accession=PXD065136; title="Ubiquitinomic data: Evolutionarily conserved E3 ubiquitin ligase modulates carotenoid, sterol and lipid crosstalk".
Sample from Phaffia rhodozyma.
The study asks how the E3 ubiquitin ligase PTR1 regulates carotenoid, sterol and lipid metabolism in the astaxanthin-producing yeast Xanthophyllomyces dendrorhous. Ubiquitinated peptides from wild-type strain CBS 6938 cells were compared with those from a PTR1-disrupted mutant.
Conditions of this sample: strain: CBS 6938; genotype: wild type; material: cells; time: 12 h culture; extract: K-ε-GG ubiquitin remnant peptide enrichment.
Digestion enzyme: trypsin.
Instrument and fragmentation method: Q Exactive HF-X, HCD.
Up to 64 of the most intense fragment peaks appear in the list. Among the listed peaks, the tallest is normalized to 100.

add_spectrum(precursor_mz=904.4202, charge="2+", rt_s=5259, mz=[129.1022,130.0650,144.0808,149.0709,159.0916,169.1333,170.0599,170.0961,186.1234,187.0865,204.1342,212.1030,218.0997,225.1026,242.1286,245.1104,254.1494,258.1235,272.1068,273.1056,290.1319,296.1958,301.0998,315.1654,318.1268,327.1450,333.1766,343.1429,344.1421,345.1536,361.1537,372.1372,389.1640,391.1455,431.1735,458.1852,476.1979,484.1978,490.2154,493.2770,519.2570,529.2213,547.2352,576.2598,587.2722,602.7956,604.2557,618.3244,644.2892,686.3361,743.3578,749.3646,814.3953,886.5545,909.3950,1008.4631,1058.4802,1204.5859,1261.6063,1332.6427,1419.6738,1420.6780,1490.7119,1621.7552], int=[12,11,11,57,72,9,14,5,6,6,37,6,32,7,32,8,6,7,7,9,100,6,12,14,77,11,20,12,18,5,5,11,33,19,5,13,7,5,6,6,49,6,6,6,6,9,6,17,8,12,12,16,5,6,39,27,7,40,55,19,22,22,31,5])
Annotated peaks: y2 +GK 204.1342, y3 +E 333.1766, y4 +W 519.2570, y5 +V 618.3244, y6 +M 749.3646, y7 +C[+57.0215] 909.3950, y8 +V 1008.4631, y10 +PV 1204.5859, y10^2+ 602.7956, y11 +G 1261.6063, y12 +A 1332.6427, y13 +S 1419.6738, y14 +A 1490.7119, y15 +M 1621.7552, b2 +WM 318.1268, b3 +A 389.1640, b4 +S 476.1979, b5 +A 547.2352, b6 +G 604.2557, y1-18 129.1022, y2-18 186.1234, y3-18 315.1654, b4-18 458.1852, b5-18 529.2213, a2 290.1319, a6 576.2598, internal-GPV 254.1494, internal-PVV 296.1958, internal-MASA 361.1537, internal-VC[+57.0215]M 391.1455, internal-VVC[+57.0215]M 490.2154, internal-PVVC[+57.0215]M 587.2722, internal-PVVC[+57.0215]MV 686.3361, immonium W 159.0916, y13 M+1 1420.6780
Hits:
1) WMASAGPVVC[+57.0215]MVWEGK (confidence 99%)
Modifications: carbamidomethylation on C10 | Formula: C81H122N20O21S3 | Calculated mass: 1806.8256 Da | Bonds covered: 13 of 15 | Neutral mass: 1806.826 Da